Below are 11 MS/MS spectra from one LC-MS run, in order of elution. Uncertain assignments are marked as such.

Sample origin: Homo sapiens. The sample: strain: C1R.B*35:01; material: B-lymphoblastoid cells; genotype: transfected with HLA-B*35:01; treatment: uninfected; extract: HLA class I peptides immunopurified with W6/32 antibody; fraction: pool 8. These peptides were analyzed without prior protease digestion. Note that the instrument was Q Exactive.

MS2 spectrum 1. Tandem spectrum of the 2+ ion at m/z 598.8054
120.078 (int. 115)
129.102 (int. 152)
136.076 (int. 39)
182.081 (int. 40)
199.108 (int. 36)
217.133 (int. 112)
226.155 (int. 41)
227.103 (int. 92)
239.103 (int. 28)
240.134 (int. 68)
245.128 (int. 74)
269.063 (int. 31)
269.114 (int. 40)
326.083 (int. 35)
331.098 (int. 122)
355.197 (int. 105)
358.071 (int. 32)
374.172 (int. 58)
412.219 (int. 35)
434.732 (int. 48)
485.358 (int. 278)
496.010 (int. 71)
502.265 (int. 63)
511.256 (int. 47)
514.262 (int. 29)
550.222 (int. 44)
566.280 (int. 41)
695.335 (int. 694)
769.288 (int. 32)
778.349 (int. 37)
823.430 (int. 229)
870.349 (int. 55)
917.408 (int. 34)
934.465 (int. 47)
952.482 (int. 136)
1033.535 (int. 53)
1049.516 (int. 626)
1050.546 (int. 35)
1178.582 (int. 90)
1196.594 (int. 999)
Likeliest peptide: FPEKPSKGSGY (0.99)
Monoisotopic mass: 1195.5873 Da
Observed mass: 1195.596 Da
Peaks accounted for:
120.078 (int. 115) "immonium F"
129.102 (int. 152) "none"
136.076 (int. 39) "immonium Y"
182.081 (int. 40) "y1"
199.108 (int. 36) "int(PE-CO)"
217.133 (int. 112) "a2"
226.155 (int. 41) "int(KP)"
227.103 (int. 92) "int(PE)"
239.103 (int. 28) "y2"
240.134 (int. 68) "none"
245.128 (int. 74) "b2"
269.063 (int. 31) "none"
269.114 (int. 40) "none"
326.083 (int. 35) "none"
331.098 (int. 122) "none"
355.197 (int. 105) "int(PEK)"
358.071 (int. 32) "none"
374.172 (int. 58) "b3"
412.219 (int. 35) "y8++"
434.732 (int. 48) "none"
485.358 (int. 278) "none"
496.010 (int. 71) "none"
502.265 (int. 63) "b4"
511.256 (int. 47) "y5"
514.262 (int. 29) "int(PSKGSG)"
550.222 (int. 44) "none"
566.280 (int. 41) "none"
695.335 (int. 694) "y7"
769.288 (int. 32) "none"
778.349 (int. 37) "none"
823.430 (int. 229) "y8"
870.349 (int. 55) "none"
917.408 (int. 34) "none"
934.465 (int. 47) "y9-H2O"
952.482 (int. 136) "y9"
1033.535 (int. 53) "none"
1049.516 (int. 626) "y10"
1050.546 (int. 35) "none"
1178.582 (int. 90) "none"
1196.594 (int. 999) "precursor"

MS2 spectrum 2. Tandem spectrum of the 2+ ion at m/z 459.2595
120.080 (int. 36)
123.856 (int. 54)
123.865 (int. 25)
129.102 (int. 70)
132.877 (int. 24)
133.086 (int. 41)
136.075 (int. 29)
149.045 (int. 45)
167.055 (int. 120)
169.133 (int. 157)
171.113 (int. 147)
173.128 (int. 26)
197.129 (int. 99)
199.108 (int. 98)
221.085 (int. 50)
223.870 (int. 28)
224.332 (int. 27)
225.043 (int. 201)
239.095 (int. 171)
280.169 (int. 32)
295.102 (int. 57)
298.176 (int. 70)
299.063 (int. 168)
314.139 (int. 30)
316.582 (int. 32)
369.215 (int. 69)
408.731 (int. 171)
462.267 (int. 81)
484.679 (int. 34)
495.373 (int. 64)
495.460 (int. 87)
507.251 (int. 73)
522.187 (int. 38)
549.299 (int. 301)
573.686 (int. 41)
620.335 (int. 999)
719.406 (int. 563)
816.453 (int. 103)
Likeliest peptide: TPVASSSRL (0.99)
Monoisotopic mass: 916.4978 Da
Observed mass: 916.504 Da
Peaks accounted for:
120.080 (int. 36) "none"
123.856 (int. 54) "none"
123.865 (int. 25) "none"
129.102 (int. 70) "none"
132.877 (int. 24) "none"
133.086 (int. 41) "none"
136.075 (int. 29) "none"
149.045 (int. 45) "none"
167.055 (int. 120) "none"
169.133 (int. 157) "int(PV-CO)"
171.113 (int. 147) "a2"
173.128 (int. 26) "none"
197.129 (int. 99) "int(PV)"
199.108 (int. 98) "b2"
221.085 (int. 50) "none"
223.870 (int. 28) "none"
224.332 (int. 27) "none"
225.043 (int. 201) "none"
239.095 (int. 171) "none"
280.169 (int. 32) "b3-H2O"
295.102 (int. 57) "none"
298.176 (int. 70) "b3"
299.063 (int. 168) "none"
314.139 (int. 30) "none"
316.582 (int. 32) "none"
369.215 (int. 69) "b4"
408.731 (int. 171) "y8++"
462.267 (int. 81) "y4"
484.679 (int. 34) "none"
495.373 (int. 64) "none"
495.460 (int. 87) "none"
507.251 (int. 73) "none"
522.187 (int. 38) "none"
549.299 (int. 301) "y5"
573.686 (int. 41) "none"
620.335 (int. 999) "y6"
719.406 (int. 563) "y7"
816.453 (int. 103) "y8"

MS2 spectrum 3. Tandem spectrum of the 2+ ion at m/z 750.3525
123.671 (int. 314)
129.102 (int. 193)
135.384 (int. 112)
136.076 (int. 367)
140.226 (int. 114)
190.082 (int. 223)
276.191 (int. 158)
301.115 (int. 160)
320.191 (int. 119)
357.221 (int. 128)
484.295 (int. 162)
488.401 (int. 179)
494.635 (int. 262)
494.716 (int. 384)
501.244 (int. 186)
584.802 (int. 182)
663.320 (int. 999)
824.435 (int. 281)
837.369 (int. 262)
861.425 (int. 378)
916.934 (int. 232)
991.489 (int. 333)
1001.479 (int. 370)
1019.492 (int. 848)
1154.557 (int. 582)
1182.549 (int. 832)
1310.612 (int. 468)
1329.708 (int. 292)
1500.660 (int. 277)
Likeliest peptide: SFRTGNPTGTYQNG (0.90)
Monoisotopic mass: 1498.6801 Da
Observed mass: 1498.690 Da
Peaks accounted for:
123.671 (int. 314) "none"
129.102 (int. 193) "none"
135.384 (int. 112) "none"
136.076 (int. 367) "immonium Y"
140.226 (int. 114) "none"
190.082 (int. 223) "y2"
276.191 (int. 158) "none"
301.115 (int. 160) "y3-NH3"
320.191 (int. 119) "none"
357.221 (int. 128) "none"
484.295 (int. 162) "none"
488.401 (int. 179) "none"
494.635 (int. 262) "none"
494.716 (int. 384) "none"
501.244 (int. 186) "b10-H2O++"
584.802 (int. 182) "none"
663.320 (int. 999) "b6"
824.435 (int. 281) "none"
837.369 (int. 262) "y8"
861.425 (int. 378) "b8"
916.934 (int. 232) "none"
991.489 (int. 333) "a10"
1001.479 (int. 370) "b10-H2O"
1019.492 (int. 848) "b10"
1154.557 (int. 582) "a11"
1182.549 (int. 832) "b11"
1310.612 (int. 468) "b12"
1329.708 (int. 292) "none"
1500.660 (int. 277) "none"

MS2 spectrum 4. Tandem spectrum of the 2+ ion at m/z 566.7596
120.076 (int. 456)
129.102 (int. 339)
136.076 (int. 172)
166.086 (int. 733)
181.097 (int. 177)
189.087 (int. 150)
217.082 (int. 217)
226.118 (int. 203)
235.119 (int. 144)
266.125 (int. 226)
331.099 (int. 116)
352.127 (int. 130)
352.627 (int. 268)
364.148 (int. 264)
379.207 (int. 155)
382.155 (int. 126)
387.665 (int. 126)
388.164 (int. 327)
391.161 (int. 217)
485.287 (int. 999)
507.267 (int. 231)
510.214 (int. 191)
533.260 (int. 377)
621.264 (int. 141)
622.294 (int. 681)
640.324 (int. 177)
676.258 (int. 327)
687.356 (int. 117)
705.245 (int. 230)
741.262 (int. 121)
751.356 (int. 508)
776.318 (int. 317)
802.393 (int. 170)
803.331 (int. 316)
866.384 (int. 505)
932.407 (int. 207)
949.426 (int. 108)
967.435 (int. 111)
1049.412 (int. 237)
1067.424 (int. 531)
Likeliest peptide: M(ox)PHQLQDTF (0.98)
Monoisotopic mass: 1131.5019 Da
Observed mass: 1131.505 Da
Peaks accounted for:
120.076 (int. 456) "none"
129.102 (int. 339) "none"
136.076 (int. 172) "none"
166.086 (int. 733) "y1"
181.097 (int. 177) "b2-CH4SO"
189.087 (int. 150) "none"
217.082 (int. 217) "none"
226.118 (int. 203) "none"
235.119 (int. 144) "none"
266.125 (int. 226) "none"
331.099 (int. 116) "none"
352.127 (int. 130) "none"
352.627 (int. 268) "none"
364.148 (int. 264) "b3-H2O"
379.207 (int. 155) "int(HQL)"
382.155 (int. 126) "b3"
387.665 (int. 126) "none"
388.164 (int. 327) "none"
391.161 (int. 217) "none"
485.287 (int. 999) "none"
507.267 (int. 231) "int(HQLQ)"
510.214 (int. 191) "b4"
533.260 (int. 377) "none"
621.264 (int. 141) "none"
622.294 (int. 681) "none"
640.324 (int. 177) "none"
676.258 (int. 327) "none"
687.356 (int. 117) "b6-CH4SO"
705.245 (int. 230) "none"
741.262 (int. 121) "none"
751.356 (int. 508) "b6"
776.318 (int. 317) "none"
802.393 (int. 170) "none"
803.331 (int. 316) "none"
866.384 (int. 505) "b7"
932.407 (int. 207) "none"
949.426 (int. 108) "b8-H2O"
967.435 (int. 111) "b8"
1049.412 (int. 237) "none"
1067.424 (int. 531) "none"

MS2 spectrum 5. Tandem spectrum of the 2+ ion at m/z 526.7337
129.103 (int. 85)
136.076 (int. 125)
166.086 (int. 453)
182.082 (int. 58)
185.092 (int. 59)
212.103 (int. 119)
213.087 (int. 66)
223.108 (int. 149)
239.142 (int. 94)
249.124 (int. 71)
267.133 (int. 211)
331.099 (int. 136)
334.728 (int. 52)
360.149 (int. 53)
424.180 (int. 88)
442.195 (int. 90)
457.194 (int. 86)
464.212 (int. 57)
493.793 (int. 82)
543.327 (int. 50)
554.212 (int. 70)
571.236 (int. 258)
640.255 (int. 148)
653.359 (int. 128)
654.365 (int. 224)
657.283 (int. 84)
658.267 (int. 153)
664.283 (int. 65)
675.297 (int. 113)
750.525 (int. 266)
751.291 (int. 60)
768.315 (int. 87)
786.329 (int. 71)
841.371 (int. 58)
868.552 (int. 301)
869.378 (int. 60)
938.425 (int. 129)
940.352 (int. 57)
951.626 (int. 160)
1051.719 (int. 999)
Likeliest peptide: NPTEESQTF (0.99)
Monoisotopic mass: 1051.4458 Da
Observed mass: 1051.453 Da
Peaks accounted for:
129.103 (int. 85) "none"
136.076 (int. 125) "none"
166.086 (int. 453) "y1"
182.082 (int. 58) "none"
185.092 (int. 59) "none"
212.103 (int. 119) "b2"
213.087 (int. 66) "none"
223.108 (int. 149) "none"
239.142 (int. 94) "none"
249.124 (int. 71) "y2-H2O"
267.133 (int. 211) "y2"
331.099 (int. 136) "none"
334.728 (int. 52) "none"
360.149 (int. 53) "none"
424.180 (int. 88) "b4-H2O"
442.195 (int. 90) "b4"
457.194 (int. 86) "int(PTEE)"
464.212 (int. 57) "y4-H2O"
493.793 (int. 82) "none"
543.327 (int. 50) "none"
554.212 (int. 70) "b5-NH3"
571.236 (int. 258) "b5"
640.255 (int. 148) "b6-H2O"
653.359 (int. 128) "none"
654.365 (int. 224) "none"
657.283 (int. 84) "none"
658.267 (int. 153) "b6"
664.283 (int. 65) "none"
675.297 (int. 113) "none"
750.525 (int. 266) "none"
751.291 (int. 60) "none"
768.315 (int. 87) "b7-H2O"
786.329 (int. 71) "b7"
841.371 (int. 58) "y7"
868.552 (int. 301) "none"
869.378 (int. 60) "b8-H2O"
938.425 (int. 129) "y8"
940.352 (int. 57) "none"
951.626 (int. 160) "none"
1051.719 (int. 999) "none"

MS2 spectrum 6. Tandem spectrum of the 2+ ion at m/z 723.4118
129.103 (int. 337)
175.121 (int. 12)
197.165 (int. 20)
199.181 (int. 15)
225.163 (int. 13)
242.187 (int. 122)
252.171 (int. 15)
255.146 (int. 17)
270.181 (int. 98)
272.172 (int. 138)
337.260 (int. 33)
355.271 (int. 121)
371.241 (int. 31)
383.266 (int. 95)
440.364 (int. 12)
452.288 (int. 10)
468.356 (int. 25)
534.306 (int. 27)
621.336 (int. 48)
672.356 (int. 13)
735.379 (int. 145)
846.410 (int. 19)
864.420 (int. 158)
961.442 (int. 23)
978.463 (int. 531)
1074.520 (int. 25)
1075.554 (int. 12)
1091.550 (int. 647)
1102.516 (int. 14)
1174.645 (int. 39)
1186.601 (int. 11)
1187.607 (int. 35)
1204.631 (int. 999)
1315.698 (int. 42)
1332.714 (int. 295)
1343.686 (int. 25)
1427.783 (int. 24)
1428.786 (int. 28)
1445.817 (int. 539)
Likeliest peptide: IKLLNENSYVPR (0.99)
Monoisotopic mass: 1444.8038 Da
Observed mass: 1444.809 Da
Peaks accounted for:
129.103 (int. 337) "none"
175.121 (int. 12) "y1"
197.165 (int. 20) "none"
199.181 (int. 15) "none"
225.163 (int. 13) "b2-NH3"
242.187 (int. 122) "b2"
252.171 (int. 15) "none"
255.146 (int. 17) "y2-NH3"
270.181 (int. 98) "none"
272.172 (int. 138) "y2"
337.260 (int. 33) "b3-H2O"
355.271 (int. 121) "b3"
371.241 (int. 31) "y3"
383.266 (int. 95) "none"
440.364 (int. 12) "none"
452.288 (int. 10) "none"
468.356 (int. 25) "b4"
534.306 (int. 27) "y4"
621.336 (int. 48) "y5"
672.356 (int. 13) "none"
735.379 (int. 145) "y6"
846.410 (int. 19) "y7-H2O"
864.420 (int. 158) "y7"
961.442 (int. 23) "y8-NH3"
978.463 (int. 531) "y8"
1074.520 (int. 25) "y9-NH3"
1075.554 (int. 12) "none"
1091.550 (int. 647) "y9"
1102.516 (int. 14) "none"
1174.645 (int. 39) "b10"
1186.601 (int. 11) "none"
1187.607 (int. 35) "y10-NH3"
1204.631 (int. 999) "y10"
1315.698 (int. 42) "y11-NH3"
1332.714 (int. 295) "none"
1343.686 (int. 25) "none"
1427.783 (int. 24) "none"
1428.786 (int. 28) "none"
1445.817 (int. 539) "precursor"

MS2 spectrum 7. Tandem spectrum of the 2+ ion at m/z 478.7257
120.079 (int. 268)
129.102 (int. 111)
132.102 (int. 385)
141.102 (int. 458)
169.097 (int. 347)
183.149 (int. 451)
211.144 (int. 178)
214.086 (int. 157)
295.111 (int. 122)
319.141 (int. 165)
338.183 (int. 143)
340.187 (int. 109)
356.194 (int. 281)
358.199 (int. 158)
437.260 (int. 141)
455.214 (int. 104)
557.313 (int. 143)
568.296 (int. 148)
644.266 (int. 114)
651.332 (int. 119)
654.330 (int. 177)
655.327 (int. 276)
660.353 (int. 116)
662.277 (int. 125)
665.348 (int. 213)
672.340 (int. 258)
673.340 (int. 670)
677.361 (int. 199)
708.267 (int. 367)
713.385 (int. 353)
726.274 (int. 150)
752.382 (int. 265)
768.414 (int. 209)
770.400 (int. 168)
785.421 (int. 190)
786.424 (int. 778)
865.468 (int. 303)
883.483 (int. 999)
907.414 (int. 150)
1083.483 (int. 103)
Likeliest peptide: FM(ox)ESGGTVL (0.70); alternatively FM(ox)ESSQVL (0.20)
The fragments do not clearly separate these candidates.
Observed mass: 955.437 Da
Peaks accounted for, assuming the first:
120.079 (int. 268) "immonium F"
129.102 (int. 111) "none"
132.102 (int. 385) "y1"
141.102 (int. 458) "none"
169.097 (int. 347) "none"
183.149 (int. 451) "none"
211.144 (int. 178) "none"
214.086 (int. 157) "none"
295.111 (int. 122) "b2"
319.141 (int. 165) "none"
338.183 (int. 143) "none"
340.187 (int. 109) "none"
356.194 (int. 281) "none"
358.199 (int. 158) "none"
437.260 (int. 141) "none"
455.214 (int. 104) "none"
557.313 (int. 143) "none"
568.296 (int. 148) "none"
644.266 (int. 114) "none"
651.332 (int. 119) "none"
654.330 (int. 177) "none"
655.327 (int. 276) "none"
660.353 (int. 116) "none"
662.277 (int. 125) "b7-CH4SO"
665.348 (int. 213) "none"
672.340 (int. 258) "none"
673.340 (int. 670) "none"
677.361 (int. 199) "none"
708.267 (int. 367) "b7-H2O"
713.385 (int. 353) "none"
726.274 (int. 150) "b7"
752.382 (int. 265) "none"
768.414 (int. 209) "none"
770.400 (int. 168) "none"
785.421 (int. 190) "none"
786.424 (int. 778) "none"
865.468 (int. 303) "none"
883.483 (int. 999) "none"
907.414 (int. 150) "none"
1083.483 (int. 103) "none"

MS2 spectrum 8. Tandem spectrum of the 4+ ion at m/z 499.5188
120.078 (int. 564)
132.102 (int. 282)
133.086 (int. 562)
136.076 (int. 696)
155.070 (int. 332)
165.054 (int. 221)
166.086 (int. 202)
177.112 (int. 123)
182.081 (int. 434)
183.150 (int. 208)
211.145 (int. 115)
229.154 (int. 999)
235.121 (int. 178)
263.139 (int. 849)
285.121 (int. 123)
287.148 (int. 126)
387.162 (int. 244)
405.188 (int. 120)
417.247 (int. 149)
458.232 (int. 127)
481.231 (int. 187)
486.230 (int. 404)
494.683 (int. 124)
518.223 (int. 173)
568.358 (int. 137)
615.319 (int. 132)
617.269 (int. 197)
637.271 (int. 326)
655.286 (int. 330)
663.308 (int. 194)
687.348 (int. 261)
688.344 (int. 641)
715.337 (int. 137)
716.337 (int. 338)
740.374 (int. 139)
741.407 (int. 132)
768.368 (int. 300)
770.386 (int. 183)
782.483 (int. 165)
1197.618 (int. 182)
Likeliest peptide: DRDVLNQLHVQLM(ox)ELR (0.60); alternatively none of these (0.40)
Observed mass: 1994.046 Da
Peaks accounted for:
120.078 (int. 564) "none"
132.102 (int. 282) "none"
133.086 (int. 562) "none"
136.076 (int. 696) "none"
155.070 (int. 332) "none"
165.054 (int. 221) "none"
166.086 (int. 202) "none"
177.112 (int. 123) "none"
182.081 (int. 434) "none"
183.150 (int. 208) "none"
211.145 (int. 115) "none"
229.154 (int. 999) "none"
235.121 (int. 178) "none"
263.139 (int. 849) "none"
285.121 (int. 123) "none"
287.148 (int. 126) "none"
387.162 (int. 244) "b3"
405.188 (int. 120) "none"
417.247 (int. 149) "y3"
458.232 (int. 127) "a4"
481.231 (int. 187) "none"
486.230 (int. 404) "b4"
494.683 (int. 124) "none"
518.223 (int. 173) "none"
568.358 (int. 137) "none"
615.319 (int. 132) "none"
617.269 (int. 197) "none"
637.271 (int. 326) "none"
655.286 (int. 330) "none"
663.308 (int. 194) "none"
687.348 (int. 261) "none"
688.344 (int. 641) "none"
715.337 (int. 137) "none"
716.337 (int. 338) "none"
740.374 (int. 139) "none"
741.407 (int. 132) "none"
768.368 (int. 300) "none"
770.386 (int. 183) "none"
782.483 (int. 165) "none"
1197.618 (int. 182) "none"

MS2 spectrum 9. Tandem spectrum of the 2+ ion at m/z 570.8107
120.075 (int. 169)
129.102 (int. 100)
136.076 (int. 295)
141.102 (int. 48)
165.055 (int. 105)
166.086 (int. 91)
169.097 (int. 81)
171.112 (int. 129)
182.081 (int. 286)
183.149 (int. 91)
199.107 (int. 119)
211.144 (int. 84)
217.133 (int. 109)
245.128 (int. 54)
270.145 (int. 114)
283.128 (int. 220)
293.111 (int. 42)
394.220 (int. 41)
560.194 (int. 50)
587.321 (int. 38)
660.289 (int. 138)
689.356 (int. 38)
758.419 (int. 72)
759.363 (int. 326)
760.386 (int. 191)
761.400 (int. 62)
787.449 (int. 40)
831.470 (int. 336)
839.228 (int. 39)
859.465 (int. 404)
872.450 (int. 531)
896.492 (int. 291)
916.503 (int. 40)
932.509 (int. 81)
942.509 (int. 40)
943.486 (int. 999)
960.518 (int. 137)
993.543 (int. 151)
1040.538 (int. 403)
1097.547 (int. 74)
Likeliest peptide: FPPLFTQKY (0.99)
Monoisotopic mass: 1139.6015 Da
Observed mass: 1139.607 Da
Peaks accounted for:
120.075 (int. 169) "none"
129.102 (int. 100) "none"
136.076 (int. 295) "immonium Y"
141.102 (int. 48) "none"
165.055 (int. 105) "none"
166.086 (int. 91) "none"
169.097 (int. 81) "none"
171.112 (int. 129) "none"
182.081 (int. 286) "y1"
183.149 (int. 91) "none"
199.107 (int. 119) "none"
211.144 (int. 84) "none"
217.133 (int. 109) "a2"
245.128 (int. 54) "b2"
270.145 (int. 114) "y4++"
283.128 (int. 220) "none"
293.111 (int. 42) "none"
394.220 (int. 41) "none"
560.194 (int. 50) "none"
587.321 (int. 38) "int(PLFTQ)"
660.289 (int. 138) "none"
689.356 (int. 38) "none"
758.419 (int. 72) "none"
759.363 (int. 326) "none"
760.386 (int. 191) "none"
761.400 (int. 62) "none"
787.449 (int. 40) "none"
831.470 (int. 336) "none"
839.228 (int. 39) "none"
859.465 (int. 404) "none"
872.450 (int. 531) "none"
896.492 (int. 291) "y7"
916.503 (int. 40) "none"
932.509 (int. 81) "none"
942.509 (int. 40) "b8-NH3"
943.486 (int. 999) "none"
960.518 (int. 137) "none"
993.543 (int. 151) "y8"
1040.538 (int. 403) "none"
1097.547 (int. 74) "none"

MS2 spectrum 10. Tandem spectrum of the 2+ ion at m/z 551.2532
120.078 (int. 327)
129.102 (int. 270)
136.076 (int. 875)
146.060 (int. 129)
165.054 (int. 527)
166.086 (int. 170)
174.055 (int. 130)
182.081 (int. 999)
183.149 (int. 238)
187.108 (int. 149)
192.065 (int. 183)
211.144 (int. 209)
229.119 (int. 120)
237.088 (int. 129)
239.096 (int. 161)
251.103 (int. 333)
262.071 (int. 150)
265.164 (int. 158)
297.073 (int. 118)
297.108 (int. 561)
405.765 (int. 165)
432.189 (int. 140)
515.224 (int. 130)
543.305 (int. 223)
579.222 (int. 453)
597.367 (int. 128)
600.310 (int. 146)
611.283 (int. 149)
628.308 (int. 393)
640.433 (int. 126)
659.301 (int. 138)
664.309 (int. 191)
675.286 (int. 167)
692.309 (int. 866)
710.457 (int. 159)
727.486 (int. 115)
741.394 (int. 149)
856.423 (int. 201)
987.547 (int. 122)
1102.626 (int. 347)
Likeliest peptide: M(ox)PYGNLLDY (0.99)
Monoisotopic mass: 1100.4848 Da
Observed mass: 1100.492 Da
Peaks accounted for:
120.078 (int. 327) "none"
129.102 (int. 270) "none"
136.076 (int. 875) "immonium Y"
146.060 (int. 129) "none"
165.054 (int. 527) "none"
166.086 (int. 170) "none"
174.055 (int. 130) "none"
182.081 (int. 999) "y1"
183.149 (int. 238) "none"
187.108 (int. 149) "none"
192.065 (int. 183) "none"
211.144 (int. 209) "none"
229.119 (int. 120) "none"
237.088 (int. 129) "none"
239.096 (int. 161) "none"
251.103 (int. 333) "none"
262.071 (int. 150) "none"
265.164 (int. 158) "none"
297.073 (int. 118) "none"
297.108 (int. 561) "y2"
405.765 (int. 165) "none"
432.189 (int. 140) "int(PYGN)"
515.224 (int. 130) "b5-CH4SO"
543.305 (int. 223) "none"
579.222 (int. 453) "b5"
597.367 (int. 128) "none"
600.310 (int. 146) "none"
611.283 (int. 149) "none"
628.308 (int. 393) "b6-CH4SO"
640.433 (int. 126) "none"
659.301 (int. 138) "none"
664.309 (int. 191) "a6"
675.286 (int. 167) "b6-NH3"
692.309 (int. 866) "b6"
710.457 (int. 159) "none"
727.486 (int. 115) "none"
741.394 (int. 149) "b7-CH4SO"
856.423 (int. 201) "b8-CH4SO"
987.547 (int. 122) "none"
1102.626 (int. 347) "none"

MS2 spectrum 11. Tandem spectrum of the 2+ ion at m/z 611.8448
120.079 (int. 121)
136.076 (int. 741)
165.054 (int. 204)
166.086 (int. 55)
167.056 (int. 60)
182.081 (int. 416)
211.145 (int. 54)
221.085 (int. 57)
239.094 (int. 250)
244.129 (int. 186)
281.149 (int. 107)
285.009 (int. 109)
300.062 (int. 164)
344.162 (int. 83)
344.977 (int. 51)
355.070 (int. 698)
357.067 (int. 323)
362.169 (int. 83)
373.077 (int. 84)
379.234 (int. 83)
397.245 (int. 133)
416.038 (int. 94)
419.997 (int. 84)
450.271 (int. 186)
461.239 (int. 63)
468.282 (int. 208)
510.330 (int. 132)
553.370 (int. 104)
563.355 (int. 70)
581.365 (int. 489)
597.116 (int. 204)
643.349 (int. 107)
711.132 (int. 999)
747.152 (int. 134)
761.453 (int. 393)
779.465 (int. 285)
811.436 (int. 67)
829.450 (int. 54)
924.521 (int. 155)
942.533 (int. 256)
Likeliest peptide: APISVIPTYVY (0.99)
Monoisotopic mass: 1221.6645 Da
Observed mass: 1221.675 Da
Peaks accounted for:
120.079 (int. 121) "none"
136.076 (int. 741) "immonium Y"
165.054 (int. 204) "none"
166.086 (int. 55) "none"
167.056 (int. 60) "none"
182.081 (int. 416) "y1"
211.145 (int. 54) "int(PI)"
221.085 (int. 57) "none"
239.094 (int. 250) "none"
244.129 (int. 186) "none"
281.149 (int. 107) "y2"
285.009 (int. 109) "none"
300.062 (int. 164) "none"
344.162 (int. 83) "int(PTY-H2O)"
344.977 (int. 51) "none"
355.070 (int. 698) "none"
357.067 (int. 323) "none"
362.169 (int. 83) "int(PTY)"
373.077 (int. 84) "none"
379.234 (int. 83) "none"
397.245 (int. 133) "int(PISV)"
416.038 (int. 94) "none"
419.997 (int. 84) "none"
450.271 (int. 186) "b5-H2O"
461.239 (int. 63) "int(PTYV)"
468.282 (int. 208) "b5"
510.330 (int. 132) "int(PISVI)"
553.370 (int. 104) "a6"
563.355 (int. 70) "b6-H2O"
581.365 (int. 489) "b6"
597.116 (int. 204) "none"
643.349 (int. 107) "none"
711.132 (int. 999) "none"
747.152 (int. 134) "none"
761.453 (int. 393) "b8-H2O"
779.465 (int. 285) "b8"
811.436 (int. 67) "none"
829.450 (int. 54) "none"
924.521 (int. 155) "b9-H2O"
942.533 (int. 256) "b9"